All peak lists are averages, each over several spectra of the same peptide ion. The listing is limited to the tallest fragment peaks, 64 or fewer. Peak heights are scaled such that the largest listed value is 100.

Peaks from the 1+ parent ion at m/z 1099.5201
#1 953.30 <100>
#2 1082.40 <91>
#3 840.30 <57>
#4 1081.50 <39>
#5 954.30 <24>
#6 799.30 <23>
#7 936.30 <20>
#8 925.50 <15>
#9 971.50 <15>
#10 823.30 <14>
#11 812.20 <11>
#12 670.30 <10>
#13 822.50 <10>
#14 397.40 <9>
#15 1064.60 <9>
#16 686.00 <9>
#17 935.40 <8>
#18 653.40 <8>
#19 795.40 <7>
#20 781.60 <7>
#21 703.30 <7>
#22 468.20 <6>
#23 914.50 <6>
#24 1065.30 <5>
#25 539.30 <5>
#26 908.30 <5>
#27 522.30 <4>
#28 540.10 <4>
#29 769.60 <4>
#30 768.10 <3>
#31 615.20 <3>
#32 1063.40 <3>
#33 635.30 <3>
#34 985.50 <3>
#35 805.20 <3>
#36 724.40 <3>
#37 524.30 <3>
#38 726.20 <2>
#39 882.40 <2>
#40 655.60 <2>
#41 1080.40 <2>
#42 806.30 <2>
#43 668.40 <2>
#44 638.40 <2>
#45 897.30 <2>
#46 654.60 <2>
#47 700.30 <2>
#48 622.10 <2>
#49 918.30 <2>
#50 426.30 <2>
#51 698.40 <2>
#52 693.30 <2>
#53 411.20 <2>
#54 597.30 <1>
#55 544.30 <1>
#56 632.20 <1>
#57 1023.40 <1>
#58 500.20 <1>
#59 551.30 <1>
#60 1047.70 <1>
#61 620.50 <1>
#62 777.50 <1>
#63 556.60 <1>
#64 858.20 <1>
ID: NADEMAAHLK
Confidence: firm, 99%
Mods: none
Elemental formula: C45H74N14O16S
Theoretical neutral mass: 1098.5128 Da
Bond coverage: 5 of 9
Protein match: Aldehyde reductase YahK (yahK, P75691)
Residues: 227-236
Organism: Escherichia coli
Annotation: 397.40 y3, 653.40 y6-NH3, 654.60 y6-NH3 isotope, 670.30 y6, 799.30 y7, 812.20 a8, 840.30 b8, 925.50 a9, 935.40 b9-H2O, 953.30 b9, 954.30 b9 isotope, 1081.50 parent-H2O, 1082.40 parent-NH3

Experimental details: The sample was sourced from Escherichia coli. Frag. method: CID. Fragment tolerance: 0.5 m/z.